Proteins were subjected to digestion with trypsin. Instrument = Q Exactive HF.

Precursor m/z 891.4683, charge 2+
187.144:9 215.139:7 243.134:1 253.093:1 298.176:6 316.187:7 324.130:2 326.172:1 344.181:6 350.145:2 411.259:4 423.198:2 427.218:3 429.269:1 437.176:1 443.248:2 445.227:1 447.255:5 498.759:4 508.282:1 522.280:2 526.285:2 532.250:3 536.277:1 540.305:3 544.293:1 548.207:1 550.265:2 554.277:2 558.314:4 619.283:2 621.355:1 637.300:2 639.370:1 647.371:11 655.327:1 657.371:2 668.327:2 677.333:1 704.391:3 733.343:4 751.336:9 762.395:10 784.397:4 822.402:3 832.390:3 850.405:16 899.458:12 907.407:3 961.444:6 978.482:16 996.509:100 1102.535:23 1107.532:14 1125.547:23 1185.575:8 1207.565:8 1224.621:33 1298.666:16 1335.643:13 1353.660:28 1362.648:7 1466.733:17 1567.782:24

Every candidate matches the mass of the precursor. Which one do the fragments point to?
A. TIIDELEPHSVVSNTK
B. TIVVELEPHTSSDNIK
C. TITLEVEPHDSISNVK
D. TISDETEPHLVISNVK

Candidate C, TITLEVEPHDSISNVK. The number of matched b and y ions is 5 for A, 3 for B, 18 for C and 4 for D.

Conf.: 0.99
Fragment annotation: 447.255 y4; 647.371 y6; 762.395 y7; 899.458 y8; 996.509 y9; 498.759 y9++; 1125.547 y10; 1224.621 y11; 1353.660 y12; 677.333 y12++; 1466.733 y13; 1567.782 y14; 784.397 y14++; 215.139 b2; 316.187 b3; 429.269 b4; 558.314 b5; 657.371 b6; 978.482 y9-H2O; 1107.532 y10-H2O; 554.277 y10-H2O++; 1335.643 y12-H2O; 668.327 y12-H2O++; 298.176 b3-H2O; 411.259 b4-H2O; 540.305 b5-H2O; 639.370 b6-H2O; 187.144 a2; 243.134 internal LE; 253.093 internal HD; 326.172 internal VEP; 344.181 internal TLE; 350.145 internal PHD; 437.176 internal PHDS; 443.248 internal TLEV; 550.265 internal PHDSI